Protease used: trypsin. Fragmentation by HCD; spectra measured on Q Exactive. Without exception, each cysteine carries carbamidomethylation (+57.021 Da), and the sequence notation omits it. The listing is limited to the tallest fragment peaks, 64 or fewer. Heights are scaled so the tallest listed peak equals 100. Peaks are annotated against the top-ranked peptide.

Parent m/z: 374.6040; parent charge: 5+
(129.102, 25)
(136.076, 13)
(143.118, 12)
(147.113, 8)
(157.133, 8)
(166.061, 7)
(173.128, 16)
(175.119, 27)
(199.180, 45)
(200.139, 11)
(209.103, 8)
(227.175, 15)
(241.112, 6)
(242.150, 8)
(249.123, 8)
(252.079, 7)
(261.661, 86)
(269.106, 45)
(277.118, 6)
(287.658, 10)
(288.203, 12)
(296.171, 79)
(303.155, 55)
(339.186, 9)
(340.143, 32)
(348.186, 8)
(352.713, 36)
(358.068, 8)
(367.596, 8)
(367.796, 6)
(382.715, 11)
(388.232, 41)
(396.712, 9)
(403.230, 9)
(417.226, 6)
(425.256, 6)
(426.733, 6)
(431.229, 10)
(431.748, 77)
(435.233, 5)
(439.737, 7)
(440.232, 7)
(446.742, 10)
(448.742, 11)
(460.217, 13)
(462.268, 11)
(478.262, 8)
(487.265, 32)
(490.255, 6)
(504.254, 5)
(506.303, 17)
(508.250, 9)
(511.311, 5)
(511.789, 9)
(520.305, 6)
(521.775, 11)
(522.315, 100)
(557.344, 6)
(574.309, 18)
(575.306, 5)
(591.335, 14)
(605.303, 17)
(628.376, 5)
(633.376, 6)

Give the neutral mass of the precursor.
By the relation M = (m/z − 1.00728) × 5, M is 1867.984 Da.

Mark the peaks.
175.12 (y1 +R) | 591.34 (y4 +PYR) | 296.17 (y4^2+) | 352.71 (y5^2+ +L) | 388.23 (y6^2+ +A) | 431.75 (y7^2+ +S) | 269.11 (b2 +MH) | 340.14 (b3 +A) | 396.71 (b8^2+) | 440.23 (b9^2+ +S) | 504.25 (b10^2+ +Q) | 574.31 (y4-NH3) | 287.66 (y4-NH3^2+) | 487.27 (y8-NH3^2+) | 241.11 (a2) | 209.10 (internal-HA) | 417.23 (internal-PYR) | 136.08 (Y immonium)

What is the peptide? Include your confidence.
MHAPGKGLSQSALPYRR, probability 99%

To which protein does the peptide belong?
Small ribosomal subunit protein uS15 (RPS13, P62277), residues 4 to 20.